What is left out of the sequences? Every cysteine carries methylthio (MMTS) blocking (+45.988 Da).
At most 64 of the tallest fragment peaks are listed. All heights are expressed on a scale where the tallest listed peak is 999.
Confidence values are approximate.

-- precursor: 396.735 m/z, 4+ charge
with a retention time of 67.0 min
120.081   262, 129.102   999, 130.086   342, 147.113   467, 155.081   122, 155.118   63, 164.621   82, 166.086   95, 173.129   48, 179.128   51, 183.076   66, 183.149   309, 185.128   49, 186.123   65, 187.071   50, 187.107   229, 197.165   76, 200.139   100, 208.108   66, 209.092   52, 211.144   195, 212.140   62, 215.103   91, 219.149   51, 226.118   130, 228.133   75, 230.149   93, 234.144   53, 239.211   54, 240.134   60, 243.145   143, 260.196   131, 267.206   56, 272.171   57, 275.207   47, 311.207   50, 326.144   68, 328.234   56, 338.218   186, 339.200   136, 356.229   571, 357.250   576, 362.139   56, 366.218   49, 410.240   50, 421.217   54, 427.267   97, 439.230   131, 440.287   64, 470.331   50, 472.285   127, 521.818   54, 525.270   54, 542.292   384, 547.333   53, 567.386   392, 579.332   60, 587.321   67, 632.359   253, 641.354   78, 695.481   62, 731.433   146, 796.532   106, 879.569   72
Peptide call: KNIADVM[+15.9949]TKPLPIK
Estimated confidence: 99%
Also possible: none in contention
Monoisotopic mass: 1582.9116 Da | Precursor neutral mass: 1582.911 Da | Residues whose order the peaks leave open: K1-N2
Peak assignments:
120.081   262 ?, 129.102   999 y1-H2O, 130.086   342 y1-NH3, 147.113   467 y1, 155.081   122 ?, 155.118   63 ?, 164.621   82 ?, 166.086   95 ?, 173.129   48 ?, 179.128   51 y3++, 183.076   66 ?, 183.149   309 int(PL-CO), 185.128   49 int(IA), 186.123   65 ?, 187.071   50 int(AD), 187.107   229 int(DV-CO), 197.165   76 ?, 200.139   100 int(NI-CO), 208.108   66 ?, 209.092   52 ?, 211.144   195 int(PL), 212.140   62 int(TK-H2O), 215.103   91 int(DV), 219.149   51 ?, 226.118   130 b2-NH3, 228.133   75 int(NI), 230.149   93 int(TK), 234.144   53 ?, 239.211   54 ?, 240.134   60 ?, 243.145   143 b2, 260.196   131 y2, 267.206   56 ?, 272.171   57 ?, 275.207   47 ?, 311.207   50 ?, 326.144   68 ?, 328.234   56 a3, 338.218   186 b3-H2O, 339.200   136 b3-NH3, 356.229   571 b3, 357.250   576 y3, 362.139   56 int(DVM[+15.9949]), 366.218   49 ?, 410.240   50 y11+++, 421.217   54 ?, 427.267   97 b4, 439.230   131 ?, 440.287   64 y8-CH4SO++, 470.331   50 y4, 472.285   127 y8++, 521.818   54 y9++, 525.270   54 b5-NH3, 542.292   384 b5, 547.333   53 y10-CH4SO++, 567.386   392 y5, 579.332   60 y10++, 587.321   67 ?, 632.359   253 ?, 641.354   78 ?, 695.481   62 y6, 731.433   146 ?, 796.532   106 y7, 879.569   72 y8-CH4SO

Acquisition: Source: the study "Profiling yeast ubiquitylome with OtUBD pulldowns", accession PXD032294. Sampled organism(s): Saccharomyces cerevisiae. Sample details: material: whole cell lysate, affinity pulldown eluate; medium: YPD; time: mid-exponential phase. Protease: trypsin. Analysis was carried out on Q Exactive.